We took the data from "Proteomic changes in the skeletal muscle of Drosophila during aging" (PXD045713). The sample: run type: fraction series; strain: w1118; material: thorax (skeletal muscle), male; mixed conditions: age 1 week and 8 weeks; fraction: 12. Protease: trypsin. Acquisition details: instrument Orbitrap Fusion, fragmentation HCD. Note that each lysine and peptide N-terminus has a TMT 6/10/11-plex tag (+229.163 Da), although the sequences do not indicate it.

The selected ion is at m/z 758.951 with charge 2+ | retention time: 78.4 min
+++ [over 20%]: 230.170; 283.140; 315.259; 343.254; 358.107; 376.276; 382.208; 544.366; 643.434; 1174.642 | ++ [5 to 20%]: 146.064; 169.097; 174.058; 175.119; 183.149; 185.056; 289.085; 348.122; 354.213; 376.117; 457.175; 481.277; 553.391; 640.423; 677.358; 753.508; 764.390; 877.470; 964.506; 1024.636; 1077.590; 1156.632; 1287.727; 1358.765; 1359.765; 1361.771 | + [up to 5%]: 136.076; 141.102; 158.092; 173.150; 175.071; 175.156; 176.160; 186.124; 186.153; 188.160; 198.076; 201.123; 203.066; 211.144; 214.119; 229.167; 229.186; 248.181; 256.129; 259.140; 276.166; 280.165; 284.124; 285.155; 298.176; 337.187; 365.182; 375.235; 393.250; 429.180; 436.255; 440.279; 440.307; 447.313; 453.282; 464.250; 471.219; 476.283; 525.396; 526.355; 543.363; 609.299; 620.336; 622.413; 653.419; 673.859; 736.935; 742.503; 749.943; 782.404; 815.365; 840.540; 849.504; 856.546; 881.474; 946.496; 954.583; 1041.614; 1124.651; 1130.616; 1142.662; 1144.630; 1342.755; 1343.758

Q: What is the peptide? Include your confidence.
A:
- LPLSLSGGSTVTR (secure, 99%)

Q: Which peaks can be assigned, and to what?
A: y1 175.119, y2 276.166, y3 375.235, y4 476.283, y6 620.336, y7 677.358, y8 764.390, y9 877.470, y10 964.506, y11 1077.590, y12 1174.642, b1 343.254, b2 440.307, b3 553.391, b4 640.423, b5 753.508, b6 840.540, b8 954.583, b9 1041.614, b10 1142.662, y1-NH3 158.092, y2-NH3 259.140, y10-H2O 946.496, y12-H2O 1156.632, b4-H2O 622.413, b10-H2O 1124.651, a1 315.259, a3 525.396, p-H2O 2+ 749.943, internal PLS-H2O 280.165, internal PLS 298.176, cleaved tag 230.170

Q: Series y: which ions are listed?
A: y1, y2, y3, y4, y6, y7, y8, y9, y10, y11 and y12.

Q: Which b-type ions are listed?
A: b1, b2, b3, b4, b5, b6, b8, b9 and b10.